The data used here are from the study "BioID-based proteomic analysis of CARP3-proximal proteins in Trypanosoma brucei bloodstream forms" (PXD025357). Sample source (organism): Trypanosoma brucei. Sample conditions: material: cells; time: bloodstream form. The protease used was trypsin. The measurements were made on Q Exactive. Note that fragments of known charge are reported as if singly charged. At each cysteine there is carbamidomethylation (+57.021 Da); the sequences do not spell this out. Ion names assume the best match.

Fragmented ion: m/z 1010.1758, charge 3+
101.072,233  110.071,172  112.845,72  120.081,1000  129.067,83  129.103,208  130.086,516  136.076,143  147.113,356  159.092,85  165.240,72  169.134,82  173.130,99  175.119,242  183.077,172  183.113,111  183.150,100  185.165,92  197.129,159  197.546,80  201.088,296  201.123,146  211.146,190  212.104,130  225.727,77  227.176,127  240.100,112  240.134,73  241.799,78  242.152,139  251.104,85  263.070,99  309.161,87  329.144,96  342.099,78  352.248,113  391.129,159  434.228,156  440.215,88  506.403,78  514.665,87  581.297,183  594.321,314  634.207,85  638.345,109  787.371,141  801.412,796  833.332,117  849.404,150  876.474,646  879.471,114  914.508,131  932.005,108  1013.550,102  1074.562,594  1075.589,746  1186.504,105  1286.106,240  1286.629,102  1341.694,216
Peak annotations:
m/z 120.081: Imm-F
m/z 876.474: y8
m/z 1074.562: y10
m/z 130.086: y1-NH3
m/z 147.113: y1
m/z 101.072: Imm-Q
m/z 129.103: y1-H2O
m/z 581.297: y5
m/z 391.129: b3
m/z 434.228: y4
m/z 833.332: b7
m/z 263.070: b2
m/z 159.092: Imm-W
Plausible peptides:
1. DM(+15.99)QWGQALQLLDASNGPLPTPVVFTEGK: 0.90
PTMs: oxidation on M2 | Chemical formula: C135H210N34O43S | Theoretical neutral mass: 3027.5012 Da | Precursor error: +1.5 ppm | Cleavages seen: 8 of 27 | Species: Trypanosoma brucei | Stretches of unproven order: D1-M2, W4-A7, L8-L18, P19-T20, P21-V23, T25-G27